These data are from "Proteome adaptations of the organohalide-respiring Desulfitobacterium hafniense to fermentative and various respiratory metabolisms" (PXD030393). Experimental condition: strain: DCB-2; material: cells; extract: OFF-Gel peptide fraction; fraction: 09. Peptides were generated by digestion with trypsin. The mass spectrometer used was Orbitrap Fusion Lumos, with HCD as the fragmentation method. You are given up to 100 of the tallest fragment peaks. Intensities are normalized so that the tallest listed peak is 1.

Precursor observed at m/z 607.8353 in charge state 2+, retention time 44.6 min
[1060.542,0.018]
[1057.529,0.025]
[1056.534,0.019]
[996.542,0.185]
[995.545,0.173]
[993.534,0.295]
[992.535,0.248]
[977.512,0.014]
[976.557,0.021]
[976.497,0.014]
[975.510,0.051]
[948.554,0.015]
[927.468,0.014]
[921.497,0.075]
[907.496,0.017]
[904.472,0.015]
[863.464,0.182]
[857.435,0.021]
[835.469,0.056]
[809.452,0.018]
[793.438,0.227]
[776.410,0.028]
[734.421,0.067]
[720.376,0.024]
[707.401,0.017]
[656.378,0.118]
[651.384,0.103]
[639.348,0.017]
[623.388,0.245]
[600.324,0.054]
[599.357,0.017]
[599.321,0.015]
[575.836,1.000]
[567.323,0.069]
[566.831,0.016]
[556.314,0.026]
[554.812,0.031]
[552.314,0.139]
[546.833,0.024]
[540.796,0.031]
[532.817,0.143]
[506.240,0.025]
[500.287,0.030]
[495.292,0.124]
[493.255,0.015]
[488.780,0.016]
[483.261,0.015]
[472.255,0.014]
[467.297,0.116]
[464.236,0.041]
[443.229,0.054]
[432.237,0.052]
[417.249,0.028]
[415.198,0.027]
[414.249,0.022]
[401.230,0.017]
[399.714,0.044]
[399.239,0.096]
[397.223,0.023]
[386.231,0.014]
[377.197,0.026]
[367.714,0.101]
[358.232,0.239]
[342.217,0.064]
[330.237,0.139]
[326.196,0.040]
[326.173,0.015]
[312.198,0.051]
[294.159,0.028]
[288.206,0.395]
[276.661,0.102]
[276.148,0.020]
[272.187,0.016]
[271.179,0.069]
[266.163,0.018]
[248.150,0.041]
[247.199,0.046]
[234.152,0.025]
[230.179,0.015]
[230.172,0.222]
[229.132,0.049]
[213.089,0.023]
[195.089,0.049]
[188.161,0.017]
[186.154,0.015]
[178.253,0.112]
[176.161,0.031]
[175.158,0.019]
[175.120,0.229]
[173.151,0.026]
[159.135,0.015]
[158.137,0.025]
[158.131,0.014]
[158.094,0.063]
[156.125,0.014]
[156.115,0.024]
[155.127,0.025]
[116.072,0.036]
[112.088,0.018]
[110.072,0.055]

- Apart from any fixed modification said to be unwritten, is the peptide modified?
  Yes, it carries a TMT 6/10/11-plex tag on the N-terminus and oxidation on M5.

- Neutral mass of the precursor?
  1213.656 Da, which is the difference m/z − 1.00728 multiplied by 2.

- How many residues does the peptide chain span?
  8 residues in total.

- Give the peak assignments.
  175.120 y1 +R, 288.206 y2 +L, 417.249 y3 +E, 720.376 y6 +GVM(+15.99), 857.435 y7 +H, 358.232 b1 +(+229.16)-Q, 495.292 b2 +H, 552.314 b3 +G, 651.384 b4 +V, 326.196 b4^2, 399.714 b5^2 +M(+15.99), 927.468 b6 +E, 464.236 b6^2, 158.094 y1-17, 271.179 y2-17, 399.239 y3-18, 500.287 y4-64, 599.357 y5-64, 656.378 y6-64, 793.438 y7-64, 734.421 b5-64, 863.464 b6-64, 976.557 b7-64, 330.237 a1, 467.297 a2, 623.388 a4, 575.836 p-64^2, 599.321 p-17^2, 294.159 internal-HGV, 110.072 immonium H, 112.088 immonium R-17, 230.172 intact tag

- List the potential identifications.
    (+229.16)-QHGVM(+15.99)ELR | 0.99

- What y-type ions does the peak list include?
  y1, y2, y3, y6 and y7.

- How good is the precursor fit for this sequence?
  The calculated value is m/z 607.8293, and the resulting error is +9.9 ppm.